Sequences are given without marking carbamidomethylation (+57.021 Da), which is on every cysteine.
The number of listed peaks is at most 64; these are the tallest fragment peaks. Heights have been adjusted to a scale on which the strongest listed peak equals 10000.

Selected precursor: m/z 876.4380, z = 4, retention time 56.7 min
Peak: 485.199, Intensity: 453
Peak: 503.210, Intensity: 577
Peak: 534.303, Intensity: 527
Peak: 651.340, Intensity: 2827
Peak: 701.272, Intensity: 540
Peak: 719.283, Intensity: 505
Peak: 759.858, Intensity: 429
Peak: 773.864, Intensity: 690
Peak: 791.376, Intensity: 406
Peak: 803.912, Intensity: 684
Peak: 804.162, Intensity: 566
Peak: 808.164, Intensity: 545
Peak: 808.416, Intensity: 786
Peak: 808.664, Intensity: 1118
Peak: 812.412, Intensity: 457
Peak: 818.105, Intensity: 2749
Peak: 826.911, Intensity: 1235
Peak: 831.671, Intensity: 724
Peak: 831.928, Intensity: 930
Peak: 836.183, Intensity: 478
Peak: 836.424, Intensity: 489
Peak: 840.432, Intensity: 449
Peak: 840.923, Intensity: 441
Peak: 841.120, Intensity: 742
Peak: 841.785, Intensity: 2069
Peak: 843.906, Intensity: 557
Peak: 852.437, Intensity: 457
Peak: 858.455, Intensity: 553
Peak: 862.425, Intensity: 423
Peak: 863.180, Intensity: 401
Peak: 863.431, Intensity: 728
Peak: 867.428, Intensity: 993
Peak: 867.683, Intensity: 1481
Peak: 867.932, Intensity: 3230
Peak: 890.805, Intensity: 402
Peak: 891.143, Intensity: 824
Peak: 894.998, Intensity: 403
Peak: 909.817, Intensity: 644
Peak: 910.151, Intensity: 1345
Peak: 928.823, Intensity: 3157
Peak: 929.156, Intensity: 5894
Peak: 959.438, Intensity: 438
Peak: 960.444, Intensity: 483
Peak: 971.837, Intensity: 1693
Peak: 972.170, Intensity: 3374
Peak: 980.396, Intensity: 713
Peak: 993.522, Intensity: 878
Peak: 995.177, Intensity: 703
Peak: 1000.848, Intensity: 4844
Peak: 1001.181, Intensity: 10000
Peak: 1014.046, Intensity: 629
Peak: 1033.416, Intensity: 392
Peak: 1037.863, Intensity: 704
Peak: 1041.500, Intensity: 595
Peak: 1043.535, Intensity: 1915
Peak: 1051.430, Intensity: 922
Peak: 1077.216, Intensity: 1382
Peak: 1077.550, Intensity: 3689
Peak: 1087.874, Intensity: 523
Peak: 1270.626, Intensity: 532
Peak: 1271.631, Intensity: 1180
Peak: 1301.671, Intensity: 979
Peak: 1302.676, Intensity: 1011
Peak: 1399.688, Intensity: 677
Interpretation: SGETQSEGGFAPNRVSAASLLDVSTTTDKKGKTY
Conf.: 0.90
Modifications: none | Molecular formula: C148H240N42O56 | Precursor error: +0.2 ppm | Share of listed intensity explained: 63% | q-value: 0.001 | Observed mass: 3501.723 Da
Identified fragments:
- 485.199: b5-H2O+
- 503.210: b5+
- 701.272: b7-H2O+
- 719.283: b7+
- 808.164: y31++++
- 808.416: y31++++ isotope
- 808.664: y31++++ 2nd isotope
- 818.105: y23+++
- 841.785: y24+++
- 890.805: y25+++
- 891.143: y25+++ isotope
- 909.817: y26+++
- 910.151: y26+++ isotope
- 928.823: y27+++
- 929.156: y27+++ isotope
- 971.837: y28+++
- 972.170: y28+++ isotope
- 980.396: b10+
- 993.522: y19++
- 1000.848: y29+++
- 1001.181: y29+++ isotope
- 1033.416: b11-H2O+
- 1043.535: y30+++
- 1051.430: b11+
- 1077.216: y31+++
- 1077.550: y31+++ isotope

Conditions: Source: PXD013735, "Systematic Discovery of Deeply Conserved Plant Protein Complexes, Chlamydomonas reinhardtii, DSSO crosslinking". Sample: Chlamydomonas reinhardtii. The digestion used chymotrypsin. MS instrument: Orbitrap Fusion Lumos | fragmentation: CID.